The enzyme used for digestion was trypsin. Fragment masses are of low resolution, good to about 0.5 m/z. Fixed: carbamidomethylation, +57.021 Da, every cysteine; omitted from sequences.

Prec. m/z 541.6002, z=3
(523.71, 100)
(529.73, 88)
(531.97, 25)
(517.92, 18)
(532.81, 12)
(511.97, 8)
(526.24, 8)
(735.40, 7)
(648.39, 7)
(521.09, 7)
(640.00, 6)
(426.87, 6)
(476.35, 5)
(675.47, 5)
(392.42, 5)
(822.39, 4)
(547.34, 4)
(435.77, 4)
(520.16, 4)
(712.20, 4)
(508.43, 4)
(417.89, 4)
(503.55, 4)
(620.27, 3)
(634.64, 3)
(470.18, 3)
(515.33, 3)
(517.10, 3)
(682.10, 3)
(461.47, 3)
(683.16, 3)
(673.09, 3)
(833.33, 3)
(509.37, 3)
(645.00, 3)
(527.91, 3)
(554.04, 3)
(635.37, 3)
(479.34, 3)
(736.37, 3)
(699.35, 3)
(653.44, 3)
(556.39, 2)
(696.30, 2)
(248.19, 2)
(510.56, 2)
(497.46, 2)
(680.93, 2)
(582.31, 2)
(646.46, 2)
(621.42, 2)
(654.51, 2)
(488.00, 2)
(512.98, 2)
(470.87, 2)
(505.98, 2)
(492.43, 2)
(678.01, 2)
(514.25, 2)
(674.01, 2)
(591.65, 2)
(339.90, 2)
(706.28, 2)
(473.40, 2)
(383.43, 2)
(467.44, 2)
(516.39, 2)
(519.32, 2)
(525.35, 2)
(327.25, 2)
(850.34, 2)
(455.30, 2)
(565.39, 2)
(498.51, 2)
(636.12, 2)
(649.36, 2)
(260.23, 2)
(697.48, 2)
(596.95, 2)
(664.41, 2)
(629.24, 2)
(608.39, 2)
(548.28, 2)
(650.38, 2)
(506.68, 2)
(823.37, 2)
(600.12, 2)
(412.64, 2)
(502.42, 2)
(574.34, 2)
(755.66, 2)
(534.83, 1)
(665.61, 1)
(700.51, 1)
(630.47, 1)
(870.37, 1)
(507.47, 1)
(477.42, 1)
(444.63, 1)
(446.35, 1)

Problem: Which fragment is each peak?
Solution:
* 476.35 = y(4)
* 547.34 = y(5) +A
* 648.39 = y(6) +T
* 735.40 = y(7) +S
* 822.39 = y(8) +S
* 511.97 = y(10)²⁺ +NS
* 529.73 = b(11)-H2O²⁺
* 477.42 = y(4) isotope
* 548.28 = y(5) isotope
* 649.36 = y(6) isotope
* 736.37 = y(7) isotope
* 823.37 = y(8) isotope

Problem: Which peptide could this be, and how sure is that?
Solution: EKSPGTNSSSTASELK
Match probability: 99%